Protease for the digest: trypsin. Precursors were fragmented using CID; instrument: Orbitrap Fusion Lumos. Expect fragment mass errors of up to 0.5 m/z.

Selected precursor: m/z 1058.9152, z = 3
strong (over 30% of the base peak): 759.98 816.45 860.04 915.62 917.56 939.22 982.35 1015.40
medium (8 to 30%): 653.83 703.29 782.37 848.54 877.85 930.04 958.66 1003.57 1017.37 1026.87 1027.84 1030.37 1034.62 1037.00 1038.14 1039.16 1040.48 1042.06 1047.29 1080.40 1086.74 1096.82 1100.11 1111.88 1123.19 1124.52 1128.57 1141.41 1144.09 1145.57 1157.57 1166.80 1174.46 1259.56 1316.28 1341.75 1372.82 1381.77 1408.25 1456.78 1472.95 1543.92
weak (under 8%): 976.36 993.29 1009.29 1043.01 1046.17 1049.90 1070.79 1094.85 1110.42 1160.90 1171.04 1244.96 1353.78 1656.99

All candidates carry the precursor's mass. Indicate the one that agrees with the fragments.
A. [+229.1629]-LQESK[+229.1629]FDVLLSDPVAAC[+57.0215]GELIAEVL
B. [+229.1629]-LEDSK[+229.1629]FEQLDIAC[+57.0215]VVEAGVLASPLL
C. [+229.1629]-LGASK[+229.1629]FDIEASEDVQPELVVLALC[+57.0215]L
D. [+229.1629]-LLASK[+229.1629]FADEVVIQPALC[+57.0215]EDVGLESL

A

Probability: 99%
Annotated peaks:
b14++ 1015.40
b12++ 917.56
b10++ 816.45
b11++ 860.04
b9++ 759.98
b16++ 1086.74
b21++ 1372.82
y13 1341.75
b20++ 1316.28
y9 1003.57
b17++ 1166.80
b19++ 1259.56
y14 1456.78
b23++ 1472.95
y15 1543.92
b7++ 653.83
y11 1145.57
y16 1656.99
y21++ 1244.96